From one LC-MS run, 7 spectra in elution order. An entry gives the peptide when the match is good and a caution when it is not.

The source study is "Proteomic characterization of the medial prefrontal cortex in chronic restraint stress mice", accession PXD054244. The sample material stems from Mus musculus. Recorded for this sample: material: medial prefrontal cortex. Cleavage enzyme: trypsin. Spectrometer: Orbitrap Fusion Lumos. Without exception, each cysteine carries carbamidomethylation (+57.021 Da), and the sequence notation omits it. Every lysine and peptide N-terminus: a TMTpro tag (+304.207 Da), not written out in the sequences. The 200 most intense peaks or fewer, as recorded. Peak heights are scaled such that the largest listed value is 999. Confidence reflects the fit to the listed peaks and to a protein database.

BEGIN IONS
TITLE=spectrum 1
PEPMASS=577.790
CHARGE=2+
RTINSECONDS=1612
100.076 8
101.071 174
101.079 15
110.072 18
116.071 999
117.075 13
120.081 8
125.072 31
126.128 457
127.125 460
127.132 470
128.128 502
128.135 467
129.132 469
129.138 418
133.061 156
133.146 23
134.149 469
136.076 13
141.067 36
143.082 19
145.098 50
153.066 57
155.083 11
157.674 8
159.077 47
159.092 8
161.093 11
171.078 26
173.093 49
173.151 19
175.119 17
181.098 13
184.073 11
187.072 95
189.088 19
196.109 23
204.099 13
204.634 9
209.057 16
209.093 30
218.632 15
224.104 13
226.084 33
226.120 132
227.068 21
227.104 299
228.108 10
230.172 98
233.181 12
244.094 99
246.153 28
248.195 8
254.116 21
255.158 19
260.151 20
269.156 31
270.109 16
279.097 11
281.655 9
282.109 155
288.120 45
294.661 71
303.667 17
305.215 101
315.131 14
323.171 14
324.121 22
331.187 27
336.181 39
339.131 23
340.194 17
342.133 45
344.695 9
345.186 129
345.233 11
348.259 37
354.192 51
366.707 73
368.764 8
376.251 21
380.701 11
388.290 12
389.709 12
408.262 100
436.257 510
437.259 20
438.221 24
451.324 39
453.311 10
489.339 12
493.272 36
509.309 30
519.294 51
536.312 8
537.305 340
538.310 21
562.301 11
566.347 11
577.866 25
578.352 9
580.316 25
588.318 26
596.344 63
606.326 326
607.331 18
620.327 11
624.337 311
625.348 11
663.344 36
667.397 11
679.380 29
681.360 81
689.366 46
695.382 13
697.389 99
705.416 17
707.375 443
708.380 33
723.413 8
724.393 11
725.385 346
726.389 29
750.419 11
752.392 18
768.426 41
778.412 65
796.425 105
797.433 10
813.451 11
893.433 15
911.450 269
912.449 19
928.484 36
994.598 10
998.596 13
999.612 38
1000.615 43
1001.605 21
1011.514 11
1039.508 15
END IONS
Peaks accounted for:
  116.071 y1
  436.257 b1
  128.128 tag reporter
  127.132 tag reporter
  134.149 tag reporter
  129.132 tag reporter
  128.135 tag reporter
  127.125 tag reporter
  126.128 tag reporter
  707.375 b4-H2O
  129.138 tag reporter
  725.385 b4
  537.305 b2
  606.326 b3-H2O
  624.337 b3
  227.104 y2-NH3
  911.450 b6
  101.071 imm Q
  226.120 y2-H2O
  796.425 b5
  305.215 intact tag
  408.262 a1
  244.094 int(DQ)
  697.389 a4
  187.072 int(AD)
  778.412 b5-H2O
  596.344 a3
  519.294 b2-H2O
  145.098 int(TA-CO)
  173.093 int(TA)
  159.077 int(AD-CO)
  342.133 y3-NH3
  288.120 int(TAD)
  768.426 a5
  708.380 b4-H2O isotope
  509.309 a2
  726.389 b4 isotope
  171.078 int(TS-H2O)
  133.146 tag reporter
  538.310 b2 isotope
  437.259 b1 isotope
  189.088 int(TS)
  912.449 b6 isotope
  607.331 b3-H2O isotope
  270.109 int(TAD-H2O)
  1039.508 b7
  893.433 b6-H2O
  315.131 int(ADQ)
  117.075 y1 isotope
  161.093 int(TS-CO)
  155.083 int(TA-H2O)
  1011.514 a7
  228.108 y2-NH3 isotope
  797.433 b5 isotope
Call: MTSTADQP (prob. 99%)
Monoisotopic mass: 1153.5610 Da
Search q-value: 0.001

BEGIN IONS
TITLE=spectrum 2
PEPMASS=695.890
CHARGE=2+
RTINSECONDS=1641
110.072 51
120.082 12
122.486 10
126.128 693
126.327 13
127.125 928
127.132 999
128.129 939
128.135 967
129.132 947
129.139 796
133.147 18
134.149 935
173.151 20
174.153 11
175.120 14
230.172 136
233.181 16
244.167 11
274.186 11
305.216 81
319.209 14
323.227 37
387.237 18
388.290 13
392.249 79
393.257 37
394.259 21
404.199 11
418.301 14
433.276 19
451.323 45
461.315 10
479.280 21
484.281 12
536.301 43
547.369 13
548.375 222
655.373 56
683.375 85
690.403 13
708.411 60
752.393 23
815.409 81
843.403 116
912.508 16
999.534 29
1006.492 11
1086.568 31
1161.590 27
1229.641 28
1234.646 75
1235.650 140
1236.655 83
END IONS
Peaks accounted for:
  127.132 tag reporter
  128.135 tag reporter
  129.132 tag reporter
  128.129 tag reporter
  134.149 tag reporter
  127.125 tag reporter
  129.139 tag reporter
  126.128 tag reporter
  548.375 y2
  843.403 b5
  683.375 b4
  815.409 a5
  305.216 intact tag
  392.249 b1
  708.411 y3
  655.373 a4
  451.323 y1
  536.301 b3
  999.534 y6
  479.280 b2
  133.147 tag reporter
  912.508 y5
  120.082 imm F
Call: SSGFCPK (prob. 99%)
Monoisotopic mass: 1389.7572 Da
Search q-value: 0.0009

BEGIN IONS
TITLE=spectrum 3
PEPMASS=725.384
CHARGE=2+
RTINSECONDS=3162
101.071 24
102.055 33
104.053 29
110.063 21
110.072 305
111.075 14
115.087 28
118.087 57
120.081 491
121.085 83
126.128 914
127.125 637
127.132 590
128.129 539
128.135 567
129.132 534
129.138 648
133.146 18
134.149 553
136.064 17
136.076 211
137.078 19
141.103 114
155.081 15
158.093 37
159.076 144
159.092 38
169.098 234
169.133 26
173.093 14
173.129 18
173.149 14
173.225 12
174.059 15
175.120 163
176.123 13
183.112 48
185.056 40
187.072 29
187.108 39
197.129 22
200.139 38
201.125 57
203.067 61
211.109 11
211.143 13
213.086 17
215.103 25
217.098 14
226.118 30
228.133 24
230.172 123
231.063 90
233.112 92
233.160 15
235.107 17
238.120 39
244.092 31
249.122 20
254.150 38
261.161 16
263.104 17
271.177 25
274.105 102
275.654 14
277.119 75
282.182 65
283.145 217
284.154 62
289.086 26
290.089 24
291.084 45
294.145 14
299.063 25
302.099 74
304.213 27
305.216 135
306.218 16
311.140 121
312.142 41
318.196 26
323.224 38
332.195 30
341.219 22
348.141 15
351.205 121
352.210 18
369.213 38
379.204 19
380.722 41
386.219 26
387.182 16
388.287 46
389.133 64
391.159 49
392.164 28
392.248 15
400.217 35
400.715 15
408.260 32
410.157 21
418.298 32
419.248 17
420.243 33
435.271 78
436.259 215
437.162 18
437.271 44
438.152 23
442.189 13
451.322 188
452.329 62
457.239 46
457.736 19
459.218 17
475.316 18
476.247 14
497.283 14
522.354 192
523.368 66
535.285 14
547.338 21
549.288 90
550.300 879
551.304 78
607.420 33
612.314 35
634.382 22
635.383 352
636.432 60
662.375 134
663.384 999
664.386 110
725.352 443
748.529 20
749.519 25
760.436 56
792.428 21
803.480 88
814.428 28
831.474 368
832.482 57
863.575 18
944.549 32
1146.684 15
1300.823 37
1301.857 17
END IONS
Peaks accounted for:
  663.384 b3
  126.128 tag reporter
  550.300 b2
  129.138 tag reporter
  127.125 tag reporter
  127.132 tag reporter
  128.135 tag reporter
  134.149 tag reporter
  128.129 tag reporter
  129.132 tag reporter
  831.474 b5
  635.383 a3
  436.259 b1
  305.216 intact tag
  664.386 b3 isotope
  274.105 int(SAD)
  233.112 y2
  803.480 a5
  551.304 b2 isotope
  302.099 int(ADD)
  282.182 int(IPA)
  389.133 int(SADD)
  832.482 b5 isotope
  118.087 y1
  760.436 b4
  369.213 int(PALS)
  408.260 a1
  104.053 imm M
  215.103 y2-H2O
  133.146 tag reporter
  306.218 intact tag isotope
  348.141 y3
Call: MNIPALSADDV (prob. 99%)
Monoisotopic mass: 1448.7506 Da
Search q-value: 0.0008

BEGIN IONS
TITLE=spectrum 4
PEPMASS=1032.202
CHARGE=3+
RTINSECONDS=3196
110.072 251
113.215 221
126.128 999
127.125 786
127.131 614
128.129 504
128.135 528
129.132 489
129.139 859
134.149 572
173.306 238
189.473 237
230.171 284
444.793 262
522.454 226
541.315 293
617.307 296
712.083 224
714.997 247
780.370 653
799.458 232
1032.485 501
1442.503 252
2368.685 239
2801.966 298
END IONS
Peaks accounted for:
  126.128 tag reporter
  129.139 tag reporter
  127.125 tag reporter
  780.370 b5
  127.131 tag reporter
  134.149 tag reporter
  128.135 tag reporter
  128.129 tag reporter
  129.132 tag reporter
  541.315 y5
  110.072 imm H
Call: GEDSSPENILTYVAHTSALTYPPATR (prob. 60%)

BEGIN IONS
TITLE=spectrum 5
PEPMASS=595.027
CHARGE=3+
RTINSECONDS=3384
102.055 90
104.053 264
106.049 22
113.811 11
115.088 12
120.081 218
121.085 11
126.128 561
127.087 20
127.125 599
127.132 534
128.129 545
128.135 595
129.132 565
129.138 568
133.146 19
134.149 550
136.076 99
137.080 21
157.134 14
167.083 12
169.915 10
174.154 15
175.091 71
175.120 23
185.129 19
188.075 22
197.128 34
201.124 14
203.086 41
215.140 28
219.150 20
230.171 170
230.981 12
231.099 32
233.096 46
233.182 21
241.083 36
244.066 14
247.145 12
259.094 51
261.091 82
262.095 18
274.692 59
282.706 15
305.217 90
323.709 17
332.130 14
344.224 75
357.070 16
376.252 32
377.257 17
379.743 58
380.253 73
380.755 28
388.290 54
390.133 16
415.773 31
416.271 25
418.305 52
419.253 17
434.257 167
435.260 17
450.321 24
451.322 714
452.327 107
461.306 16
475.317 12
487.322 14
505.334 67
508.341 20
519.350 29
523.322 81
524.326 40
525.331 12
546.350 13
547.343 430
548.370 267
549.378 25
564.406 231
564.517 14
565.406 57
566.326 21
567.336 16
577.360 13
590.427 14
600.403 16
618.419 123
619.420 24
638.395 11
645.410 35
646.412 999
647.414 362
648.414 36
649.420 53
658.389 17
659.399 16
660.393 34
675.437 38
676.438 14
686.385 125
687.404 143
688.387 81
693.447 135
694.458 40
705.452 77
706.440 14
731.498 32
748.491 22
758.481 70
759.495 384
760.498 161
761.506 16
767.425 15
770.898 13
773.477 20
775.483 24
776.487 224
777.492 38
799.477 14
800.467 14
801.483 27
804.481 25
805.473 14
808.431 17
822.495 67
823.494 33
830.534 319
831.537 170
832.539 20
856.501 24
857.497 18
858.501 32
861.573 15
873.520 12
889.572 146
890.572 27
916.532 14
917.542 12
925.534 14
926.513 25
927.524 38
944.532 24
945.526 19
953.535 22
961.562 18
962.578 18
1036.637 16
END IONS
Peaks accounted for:
  646.412 b3
  451.322 y1
  127.125 tag reporter
  128.135 tag reporter
  129.138 tag reporter
  129.132 tag reporter
  126.128 tag reporter
  134.149 tag reporter
  128.129 tag reporter
  127.132 tag reporter
  547.343 b2
  759.495 b4
  647.414 b3 isotope
  830.534 b5
  104.053 imm M
  564.406 y2
  831.537 b5 isotope
  434.257 b1
  760.498 b4 isotope
  693.447 y3
  618.419 a3
  452.327 y1 isotope
  102.055 imm E
  305.217 intact tag
  261.091 int(ME)
  175.091 int(AM-CO)
  822.495 y4
  565.406 y2 isotope
  259.094 int(EE)
  233.096 int(ME-CO)
  203.086 int(AM)
  675.437 y3-H2O
  648.414 b3 2nd isotope
  241.083 int(EE-H2O)
  823.494 y4 isotope
  731.498 a4
  231.099 int(EE-CO)
  519.350 a2
  804.481 y4-H2O
  619.420 a3 isotope
  953.535 y5
  832.539 b5 2nd isotope
  185.129 int(IA)
  133.146 tag reporter
  262.095 int(ME) isotope
  435.260 b1 isotope
  761.506 b4 2nd isotope
  390.133 int(MEE)
  282.706 y2++
  676.438 y3-H2O isotope
  332.130 int(AME)
  157.134 int(IA-CO)
  805.473 y4-NH3
Call: ELVIAMEELK (prob. 99%)
Monoisotopic mass: 1782.0458 Da
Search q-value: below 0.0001

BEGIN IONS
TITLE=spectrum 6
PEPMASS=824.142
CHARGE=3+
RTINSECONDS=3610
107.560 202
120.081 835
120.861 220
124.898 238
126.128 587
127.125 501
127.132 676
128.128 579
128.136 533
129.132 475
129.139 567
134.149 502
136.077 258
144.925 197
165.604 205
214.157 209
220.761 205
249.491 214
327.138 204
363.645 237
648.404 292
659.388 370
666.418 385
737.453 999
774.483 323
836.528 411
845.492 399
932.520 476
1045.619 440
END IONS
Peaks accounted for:
  737.453 b4
  120.081 imm F
  127.132 tag reporter
  126.128 tag reporter
  128.128 tag reporter
  129.139 tag reporter
  128.136 tag reporter
  134.149 tag reporter
  127.125 tag reporter
  932.520 y9
  129.132 tag reporter
  1045.619 y10
  836.528 b5
  845.492 y8
  666.418 b3
  659.388 y6
  648.404 b3-H2O
Call: FLTAVQGGSFILSSVGSQLVR (prob. 90%)
Monoisotopic mass: 2469.3916 Da
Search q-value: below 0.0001

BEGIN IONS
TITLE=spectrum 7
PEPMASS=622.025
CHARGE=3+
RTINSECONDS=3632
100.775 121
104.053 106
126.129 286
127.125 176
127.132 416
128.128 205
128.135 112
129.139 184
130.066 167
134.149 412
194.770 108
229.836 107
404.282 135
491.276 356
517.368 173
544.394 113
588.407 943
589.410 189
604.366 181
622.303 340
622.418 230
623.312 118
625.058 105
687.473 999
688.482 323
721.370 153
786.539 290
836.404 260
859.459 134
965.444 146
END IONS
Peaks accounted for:
  687.473 b4
  588.407 b3
  127.132 tag reporter
  134.149 tag reporter
  688.482 b4 isotope
  786.539 b5
  126.129 tag reporter
  836.404 y7
  128.128 tag reporter
  589.410 b3 isotope
  129.139 tag reporter
  127.125 tag reporter
  517.368 b2
  721.370 y6
  965.444 y8
  404.282 b1
  128.135 tag reporter
  104.053 imm M
Call: VLAVVLEDVMTTNR (prob. 99%)
Monoisotopic mass: 1863.0460 Da
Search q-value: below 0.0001